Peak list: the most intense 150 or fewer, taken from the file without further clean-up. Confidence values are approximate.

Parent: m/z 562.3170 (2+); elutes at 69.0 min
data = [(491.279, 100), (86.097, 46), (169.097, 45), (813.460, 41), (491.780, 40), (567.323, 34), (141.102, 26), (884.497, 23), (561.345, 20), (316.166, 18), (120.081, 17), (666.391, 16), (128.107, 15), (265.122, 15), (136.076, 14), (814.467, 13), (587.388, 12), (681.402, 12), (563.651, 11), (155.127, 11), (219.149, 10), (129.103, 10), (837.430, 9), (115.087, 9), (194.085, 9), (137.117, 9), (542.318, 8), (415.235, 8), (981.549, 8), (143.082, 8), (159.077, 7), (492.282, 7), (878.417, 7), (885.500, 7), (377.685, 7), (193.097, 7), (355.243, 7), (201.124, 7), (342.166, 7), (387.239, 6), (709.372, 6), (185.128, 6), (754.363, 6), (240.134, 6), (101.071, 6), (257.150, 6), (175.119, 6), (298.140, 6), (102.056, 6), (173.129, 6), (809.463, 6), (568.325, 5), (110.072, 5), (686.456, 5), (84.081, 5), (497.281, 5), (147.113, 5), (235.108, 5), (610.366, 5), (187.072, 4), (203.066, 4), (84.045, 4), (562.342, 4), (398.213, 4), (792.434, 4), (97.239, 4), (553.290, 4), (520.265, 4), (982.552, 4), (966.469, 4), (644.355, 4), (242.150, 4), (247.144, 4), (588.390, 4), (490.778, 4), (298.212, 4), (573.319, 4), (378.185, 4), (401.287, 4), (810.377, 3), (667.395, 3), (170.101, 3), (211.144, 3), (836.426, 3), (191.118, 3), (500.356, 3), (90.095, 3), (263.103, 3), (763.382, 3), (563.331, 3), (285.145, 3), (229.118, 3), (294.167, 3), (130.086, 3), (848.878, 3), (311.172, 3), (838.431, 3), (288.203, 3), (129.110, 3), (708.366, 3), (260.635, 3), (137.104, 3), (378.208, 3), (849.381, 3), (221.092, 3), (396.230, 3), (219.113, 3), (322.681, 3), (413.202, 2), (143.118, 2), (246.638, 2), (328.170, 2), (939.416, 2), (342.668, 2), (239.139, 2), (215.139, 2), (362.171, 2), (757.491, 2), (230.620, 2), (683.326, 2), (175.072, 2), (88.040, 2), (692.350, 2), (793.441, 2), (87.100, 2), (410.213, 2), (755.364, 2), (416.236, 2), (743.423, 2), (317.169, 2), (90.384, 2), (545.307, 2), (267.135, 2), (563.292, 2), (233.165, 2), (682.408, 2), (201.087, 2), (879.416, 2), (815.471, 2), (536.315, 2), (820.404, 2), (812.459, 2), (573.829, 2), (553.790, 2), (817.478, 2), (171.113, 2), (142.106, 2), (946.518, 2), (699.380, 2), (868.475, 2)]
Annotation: 155.127 -> y1 +K(+8.01), 355.243 -> y3 +TV, 567.323 -> y5 +PD, 666.391 -> y6 +V, 813.460 -> y7 +F, 884.497 -> y8 +A, 981.549 -> y9 +P, 491.279 -> y9(2+), 143.082 -> b2 +AA, 240.134 -> b3 +P, 311.172 -> b4 +A, 137.117 -> y1-H2O, 115.087 -> a2, 316.166 -> int. PAF, 413.202 -> int. VPDT, 415.235 -> int. PAFV, 88.040 -> D immonium, 120.081 -> F immonium, 317.169 -> int. PAF M+1, 416.236 -> int. PAFV M+1, 491.780 -> y9(2+) M+1, 492.282 -> y9(2+) M+2, 568.325 -> y5 M+1, 667.395 -> y6 M+1, 814.467 -> y7 M+1, 815.471 -> y7 M+2, 885.500 -> y8 M+1, 982.552 -> y9 M+1
Rank 1: AAPAFVPDTVK(+8.01)
Reliability: firm, 99%
Calculated monoisotopic mass: 1122.6165 Da
Bond coverage: 7 of 10
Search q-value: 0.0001
From protein: LD14179p (Dmel\CG17249, Q9W0B6)
Residues: 228-238
Organism: Drosophila melanogaster
Neutral mass: 1122.619 Da
Residues the ladder does not order: P7-D8, T9-V10

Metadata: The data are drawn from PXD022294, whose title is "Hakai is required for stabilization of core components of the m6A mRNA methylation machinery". The material is from Drosophila melanogaster. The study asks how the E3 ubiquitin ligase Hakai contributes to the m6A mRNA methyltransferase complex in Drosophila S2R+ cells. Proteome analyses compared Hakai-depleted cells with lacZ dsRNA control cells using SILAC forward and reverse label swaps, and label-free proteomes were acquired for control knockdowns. Sample details: strain: S2R+; material: cells; silac mix: Hakai knockdown (heavy) vs lacZ control knockdown (light), forward. Proteins were subjected to digestion with trypsin. Instrument: Q Exactive Plus (fragmentation by HCD).